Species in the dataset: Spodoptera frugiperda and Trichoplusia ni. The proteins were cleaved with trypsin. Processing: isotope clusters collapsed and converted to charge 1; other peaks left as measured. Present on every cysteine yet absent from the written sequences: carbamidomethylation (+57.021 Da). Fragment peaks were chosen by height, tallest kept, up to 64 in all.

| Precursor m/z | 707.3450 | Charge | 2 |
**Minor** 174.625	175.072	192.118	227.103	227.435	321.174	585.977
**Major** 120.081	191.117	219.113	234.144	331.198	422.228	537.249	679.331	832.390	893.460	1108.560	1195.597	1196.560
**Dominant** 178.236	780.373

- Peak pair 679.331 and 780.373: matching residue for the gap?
  The two peaks differ by 101.042; this matches threonine (T), residue mass 101.048.

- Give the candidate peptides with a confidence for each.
  AFSSQLTAADTSSK (firm, 99%)

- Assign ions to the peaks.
  immonium F (120.08) | internal SS (175.07) | a2 (191.12) | a2 isotope (192.12) | b2 (219.11) | y2 (234.14) | y3 (321.17) | y4 (422.23) | y5 (537.25) | y7 (679.33) | y8 (780.37) | y9 (893.46) | y11 (1108.56) | y12 (1195.60)

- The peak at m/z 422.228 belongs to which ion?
  Peak at m/z 422.228, assigned y4: the last 4 residues (TSSK), charge 1+.